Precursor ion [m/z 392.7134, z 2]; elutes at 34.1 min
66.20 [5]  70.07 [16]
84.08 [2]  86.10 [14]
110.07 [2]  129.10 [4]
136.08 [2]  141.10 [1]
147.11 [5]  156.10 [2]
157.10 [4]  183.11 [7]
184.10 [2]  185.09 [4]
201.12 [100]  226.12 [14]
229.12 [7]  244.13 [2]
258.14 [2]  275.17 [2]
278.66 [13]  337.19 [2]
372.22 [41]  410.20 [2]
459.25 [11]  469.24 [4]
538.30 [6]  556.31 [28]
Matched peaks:
y1: 147.11
y2: 275.17
y3: 372.22
y4: 459.25
y5: 556.31
y5^2: 278.66
b2: 229.12
y1-H2O: 129.10
y2-NH3: 258.14
y5-H2O: 538.30
a2: 201.12
int PS-CO: 157.10
int PS: 185.09
int PQ: 226.12
int PSPQ: 410.20
imm. P: 70.07
imm. K-NH3: 84.08
imm. L/I: 86.10
Best match: DLPSPQK
Match confidence: secure, 99%
Modified residues: none | Chemical formula: C34H57N9O12 | Calculated mass: 783.4127 Da | Precursor mass error: -0.5 ppm | Backbone bonds with an ion: 5 of 6 | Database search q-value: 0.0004 | Neutral mass: 783.412 Da

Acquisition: Protease: trypsin. The instrument was Q Exactive Plus.